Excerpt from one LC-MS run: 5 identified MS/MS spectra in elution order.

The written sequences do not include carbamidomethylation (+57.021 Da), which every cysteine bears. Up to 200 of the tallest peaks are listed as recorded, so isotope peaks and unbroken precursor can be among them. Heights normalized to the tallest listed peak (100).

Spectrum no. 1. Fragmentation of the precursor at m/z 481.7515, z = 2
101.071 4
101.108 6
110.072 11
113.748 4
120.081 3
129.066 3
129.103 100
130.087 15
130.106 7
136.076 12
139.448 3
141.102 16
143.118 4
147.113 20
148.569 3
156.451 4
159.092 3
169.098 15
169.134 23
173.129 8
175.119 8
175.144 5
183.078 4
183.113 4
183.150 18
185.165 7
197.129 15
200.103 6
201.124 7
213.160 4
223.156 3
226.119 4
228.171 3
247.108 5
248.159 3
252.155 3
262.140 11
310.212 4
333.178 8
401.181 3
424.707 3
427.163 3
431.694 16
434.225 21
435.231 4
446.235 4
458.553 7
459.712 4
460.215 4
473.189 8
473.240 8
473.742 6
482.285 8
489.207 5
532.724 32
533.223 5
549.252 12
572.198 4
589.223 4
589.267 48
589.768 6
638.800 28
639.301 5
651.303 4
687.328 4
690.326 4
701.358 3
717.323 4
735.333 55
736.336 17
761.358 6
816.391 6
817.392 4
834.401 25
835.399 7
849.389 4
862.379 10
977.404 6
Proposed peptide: KVWDTADK
Reliability: 0.99
Alternative assignments: n/a
Peak identities: 147.113 = y1, 262.140 = y2, 333.178 = y3, 434.225 = y4, 549.252 = y5, 735.333 = y6, 834.401 = y7, 228.171 = b2, 701.358 = b6, 816.391 = b7, 129.103 = y1-H2O, 130.087 = y1-NH3, 717.323 = y6-H2O, 101.108 = a1, 473.240 = parent-NH3++, 401.181 = internal VWD, 159.092 = imm(W), 130.106 = y1-H2O isotope, 435.231 = y4 isotope, 473.742 = parent-NH3++ isotope, 736.336 = y6 isotope, 817.392 = b7 isotope, 835.399 = y7 isotope

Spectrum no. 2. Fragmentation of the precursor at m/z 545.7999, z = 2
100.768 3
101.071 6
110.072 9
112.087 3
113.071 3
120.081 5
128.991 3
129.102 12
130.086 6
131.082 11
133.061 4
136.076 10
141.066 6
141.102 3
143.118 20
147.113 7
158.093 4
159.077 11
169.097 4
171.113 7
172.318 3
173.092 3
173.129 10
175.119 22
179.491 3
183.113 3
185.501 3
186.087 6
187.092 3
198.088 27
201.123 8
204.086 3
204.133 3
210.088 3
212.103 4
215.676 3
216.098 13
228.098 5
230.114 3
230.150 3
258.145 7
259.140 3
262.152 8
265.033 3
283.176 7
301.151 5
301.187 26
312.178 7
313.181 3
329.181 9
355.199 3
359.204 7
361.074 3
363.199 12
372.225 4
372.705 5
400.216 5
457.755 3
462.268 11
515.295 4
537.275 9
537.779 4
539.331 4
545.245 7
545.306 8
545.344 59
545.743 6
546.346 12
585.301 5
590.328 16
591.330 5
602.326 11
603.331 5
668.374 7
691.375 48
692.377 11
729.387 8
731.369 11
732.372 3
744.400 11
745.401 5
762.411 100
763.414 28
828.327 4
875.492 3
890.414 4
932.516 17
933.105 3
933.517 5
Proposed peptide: ASGIATQVTSR
Reliability: 0.90
Alternative assignments: n/a
Peak identities: 175.119 = y1, 262.152 = y2, 363.199 = y3, 462.268 = y4, 590.328 = y5, 691.375 = y6, 762.411 = y7, 875.492 = y8, 932.516 = y9, 159.077 = b2, 216.098 = b3, 329.181 = b4, 400.216 = b5, 158.093 = y1-NH3, 744.400 = y7-H2O, 372.705 = y7-H2O++, 457.755 = y9-H2O++, 141.066 = b2-H2O, 198.088 = b3-H2O, 131.082 = a2, 301.187 = a4, 372.225 = a5, 143.118 = internal GI-CO, 171.113 = internal GI, 173.092 = internal AT, 173.129 = internal VT-CO, 183.113 = internal VT-H2O, 201.123 = internal VT, 212.103 = internal TQ-H2O, 230.114 = internal TQ, 258.145 = internal SGI, 301.151 = internal ATQ, 101.071 = imm(Q), 112.087 = imm(R-NH3), 591.330 = y5 isotope, 692.377 = y6 isotope, 745.401 = y7-H2O isotope, 763.414 = y7 isotope, 933.517 = y9 isotope

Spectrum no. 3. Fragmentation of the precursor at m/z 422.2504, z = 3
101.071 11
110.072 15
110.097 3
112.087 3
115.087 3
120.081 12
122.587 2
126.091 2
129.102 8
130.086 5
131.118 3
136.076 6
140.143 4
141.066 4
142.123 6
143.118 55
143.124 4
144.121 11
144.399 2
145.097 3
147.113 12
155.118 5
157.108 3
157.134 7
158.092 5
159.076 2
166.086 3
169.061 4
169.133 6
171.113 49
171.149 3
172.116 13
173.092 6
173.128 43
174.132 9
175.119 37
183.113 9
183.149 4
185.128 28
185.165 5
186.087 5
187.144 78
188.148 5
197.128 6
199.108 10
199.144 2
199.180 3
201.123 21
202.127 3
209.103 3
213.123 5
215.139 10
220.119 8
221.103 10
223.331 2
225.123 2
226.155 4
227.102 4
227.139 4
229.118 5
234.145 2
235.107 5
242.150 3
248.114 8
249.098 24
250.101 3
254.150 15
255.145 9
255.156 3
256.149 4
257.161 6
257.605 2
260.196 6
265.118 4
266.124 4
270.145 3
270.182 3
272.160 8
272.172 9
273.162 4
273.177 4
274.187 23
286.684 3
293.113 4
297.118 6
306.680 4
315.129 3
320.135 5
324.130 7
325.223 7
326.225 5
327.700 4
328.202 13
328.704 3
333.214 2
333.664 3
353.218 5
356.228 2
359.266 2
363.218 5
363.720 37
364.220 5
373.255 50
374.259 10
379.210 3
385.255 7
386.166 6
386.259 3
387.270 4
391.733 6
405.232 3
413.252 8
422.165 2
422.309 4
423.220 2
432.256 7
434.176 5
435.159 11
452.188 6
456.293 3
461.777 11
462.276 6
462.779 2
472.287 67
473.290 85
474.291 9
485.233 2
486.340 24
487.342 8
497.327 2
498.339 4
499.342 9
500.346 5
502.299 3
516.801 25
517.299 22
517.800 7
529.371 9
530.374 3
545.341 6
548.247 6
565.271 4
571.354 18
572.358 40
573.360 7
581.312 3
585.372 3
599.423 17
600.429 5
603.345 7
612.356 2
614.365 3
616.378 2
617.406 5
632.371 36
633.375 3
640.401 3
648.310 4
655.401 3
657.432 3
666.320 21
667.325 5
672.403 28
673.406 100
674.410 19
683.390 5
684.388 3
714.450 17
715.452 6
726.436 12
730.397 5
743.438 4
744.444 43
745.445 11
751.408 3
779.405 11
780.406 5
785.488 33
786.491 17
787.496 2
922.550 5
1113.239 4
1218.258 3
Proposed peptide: TIQHADLLVVR
Reliability: 0.99
Alternative assignments: n/a
Peak identities: 175.119 = y1, 274.187 = y2, 373.255 = y3, 486.340 = y4, 599.423 = y5, 714.450 = y6, 785.488 = y7, 922.550 = y8, 461.777 = y8++, 215.139 = b2, 666.320 = b6, 333.664 = b6++, 779.405 = b7, 157.108 = y1-H2O, 158.092 = y1-NH3, 257.161 = y2-NH3, 356.228 = y3-NH3, 516.801 = y9-H2O++, 197.128 = b2-H2O, 648.310 = b6-H2O, 187.144 = a2, 751.408 = a7, 324.130 = internal HAD, 379.210 = internal IQH, 452.188 = internal QHAD, 101.071 = imm(Q), 110.072 = imm(H), 112.087 = imm(R-NH3), 188.148 = a2 isotope, 374.259 = y3 isotope, 462.276 = y8++ isotope, 462.779 = y8++ 2nd isotope, 487.342 = y4 isotope, 517.299 = y9-H2O++ isotope, 517.800 = y9-H2O++ 2nd isotope, 600.429 = y5 isotope, 667.325 = b6 isotope, 715.452 = y6 isotope, 780.406 = b7 isotope, 786.491 = y7 isotope, 787.496 = y7 2nd isotope
Further peaks fit a co-eluting peptide: VATVSLPR (2+, m/z 421.76): 171.113 = b2, 272.160 = b3, 272.172 = y2, 385.255 = y3, 472.287 = y4, 571.354 = y5, 672.403 = y6, 743.438 = y7

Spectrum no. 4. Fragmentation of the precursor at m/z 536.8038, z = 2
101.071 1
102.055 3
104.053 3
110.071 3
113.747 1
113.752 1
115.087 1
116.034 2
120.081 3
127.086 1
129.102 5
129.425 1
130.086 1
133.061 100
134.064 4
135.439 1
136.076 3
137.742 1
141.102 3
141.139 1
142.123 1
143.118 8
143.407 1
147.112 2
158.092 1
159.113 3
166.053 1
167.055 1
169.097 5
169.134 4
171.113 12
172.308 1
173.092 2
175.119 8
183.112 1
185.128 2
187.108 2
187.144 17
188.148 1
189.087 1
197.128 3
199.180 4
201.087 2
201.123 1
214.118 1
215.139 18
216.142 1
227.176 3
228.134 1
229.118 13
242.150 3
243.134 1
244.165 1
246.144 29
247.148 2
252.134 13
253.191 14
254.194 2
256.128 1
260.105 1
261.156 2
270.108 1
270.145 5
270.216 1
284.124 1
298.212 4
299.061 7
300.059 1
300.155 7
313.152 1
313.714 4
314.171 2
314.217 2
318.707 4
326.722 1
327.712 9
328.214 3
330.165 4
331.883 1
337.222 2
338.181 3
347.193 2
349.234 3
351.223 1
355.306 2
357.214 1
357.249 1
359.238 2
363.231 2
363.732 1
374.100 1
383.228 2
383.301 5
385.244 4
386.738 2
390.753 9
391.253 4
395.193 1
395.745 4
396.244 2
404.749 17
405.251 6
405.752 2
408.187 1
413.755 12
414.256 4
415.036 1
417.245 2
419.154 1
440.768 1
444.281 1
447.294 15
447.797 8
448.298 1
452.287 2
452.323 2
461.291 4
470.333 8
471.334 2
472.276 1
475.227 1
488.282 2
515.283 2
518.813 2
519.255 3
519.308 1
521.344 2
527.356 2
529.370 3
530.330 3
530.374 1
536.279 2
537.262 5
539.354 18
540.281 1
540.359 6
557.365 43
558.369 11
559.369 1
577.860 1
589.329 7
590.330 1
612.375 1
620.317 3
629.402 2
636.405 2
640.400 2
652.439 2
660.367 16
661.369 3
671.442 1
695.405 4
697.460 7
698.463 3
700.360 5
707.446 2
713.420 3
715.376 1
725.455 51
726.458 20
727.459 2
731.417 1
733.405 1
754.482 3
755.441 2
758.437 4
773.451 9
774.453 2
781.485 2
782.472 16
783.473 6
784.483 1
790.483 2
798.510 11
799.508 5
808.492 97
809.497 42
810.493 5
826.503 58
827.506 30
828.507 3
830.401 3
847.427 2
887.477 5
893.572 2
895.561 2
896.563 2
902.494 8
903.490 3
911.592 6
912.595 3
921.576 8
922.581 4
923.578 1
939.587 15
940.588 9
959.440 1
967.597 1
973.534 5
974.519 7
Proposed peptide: VAEIATELAR
Reliability: 0.90
Alternative assignments: n/a
Peak identities: 175.119 = y1, 359.238 = y3, 488.282 = y4, 589.329 = y5, 660.367 = y6, 773.451 = y7, 902.494 = y8, 973.534 = y9, 171.113 = b2, 300.155 = b3, 158.092 = y1-NH3, 755.441 = y7-H2O, 143.118 = a2, 102.055 = imm(E), 590.330 = y5 isotope, 661.369 = y6 isotope, 774.453 = y7 isotope, 903.490 = y8 isotope

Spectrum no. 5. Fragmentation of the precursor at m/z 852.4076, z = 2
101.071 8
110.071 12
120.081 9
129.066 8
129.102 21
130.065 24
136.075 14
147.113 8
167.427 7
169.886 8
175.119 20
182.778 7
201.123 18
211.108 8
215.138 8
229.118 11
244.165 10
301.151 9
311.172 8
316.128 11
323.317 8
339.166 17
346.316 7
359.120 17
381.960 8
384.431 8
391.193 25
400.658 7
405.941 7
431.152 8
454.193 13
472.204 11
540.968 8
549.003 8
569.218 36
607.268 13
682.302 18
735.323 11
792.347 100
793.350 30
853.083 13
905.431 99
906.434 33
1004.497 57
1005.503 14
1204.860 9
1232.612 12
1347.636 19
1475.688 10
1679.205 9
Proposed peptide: EVGADDLVLGQTDSER
Reliability: 0.99
Alternative assignments: n/a
Peak identities: 175.119 = y1, 391.193 = y3, 607.268 = y5, 735.323 = y6, 792.347 = y7, 905.431 = y8, 1004.497 = y9, 1232.612 = y11, 1347.636 = y12, 1475.688 = y14, 229.118 = b2, 472.204 = b5, 211.108 = b2-H2O, 339.166 = b4-H2O, 454.193 = b5-H2O, 569.218 = b6-H2O, 682.302 = b7-H2O, 201.123 = a2, 129.066 = internal GA, 359.120 = internal GADD, 101.071 = imm(Q), 793.350 = y7 isotope, 906.434 = y8 isotope, 1005.503 = y9 isotope

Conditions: Organisms in this study: Homo sapiens and Mycobacterium tuberculosis H37Rv. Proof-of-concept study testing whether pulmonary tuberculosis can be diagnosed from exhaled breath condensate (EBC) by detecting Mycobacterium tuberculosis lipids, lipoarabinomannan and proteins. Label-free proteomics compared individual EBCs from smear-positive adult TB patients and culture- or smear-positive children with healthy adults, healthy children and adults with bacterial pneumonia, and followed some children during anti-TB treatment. Proteolysis was carried out with trypsin. Mass spectrometer: Q Exactive HF-X.